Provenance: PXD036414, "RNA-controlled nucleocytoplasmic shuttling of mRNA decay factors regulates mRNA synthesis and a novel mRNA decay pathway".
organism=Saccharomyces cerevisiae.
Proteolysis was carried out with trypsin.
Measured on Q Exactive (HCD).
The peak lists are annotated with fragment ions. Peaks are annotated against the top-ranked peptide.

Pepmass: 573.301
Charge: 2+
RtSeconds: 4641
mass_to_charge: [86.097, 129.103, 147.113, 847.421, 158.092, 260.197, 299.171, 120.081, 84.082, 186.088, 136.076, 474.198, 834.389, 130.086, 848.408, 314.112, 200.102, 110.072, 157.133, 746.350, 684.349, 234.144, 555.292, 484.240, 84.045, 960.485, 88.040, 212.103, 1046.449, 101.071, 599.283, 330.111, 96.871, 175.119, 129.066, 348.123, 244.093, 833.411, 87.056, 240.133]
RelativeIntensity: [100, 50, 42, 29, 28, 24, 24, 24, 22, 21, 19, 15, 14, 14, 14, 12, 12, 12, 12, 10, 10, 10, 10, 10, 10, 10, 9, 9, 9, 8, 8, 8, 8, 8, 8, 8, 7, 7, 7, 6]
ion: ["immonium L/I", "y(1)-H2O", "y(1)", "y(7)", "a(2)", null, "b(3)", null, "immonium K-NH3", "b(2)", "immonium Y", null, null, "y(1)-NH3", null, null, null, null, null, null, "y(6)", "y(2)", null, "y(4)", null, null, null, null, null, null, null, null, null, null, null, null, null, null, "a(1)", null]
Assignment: NAIYSLSYSK
How sure: highly likely, 90%
Mods: none | Chemical formula: C52H80N12O17 | Backbone bonds with an ion: 6 of 9 | Protein: SAGA complex/transcription factor TFIID complex subunit TAF5 (TAF5, P38129) | Residues: 695-704 | Precursor neutral mass: 1144.587 Da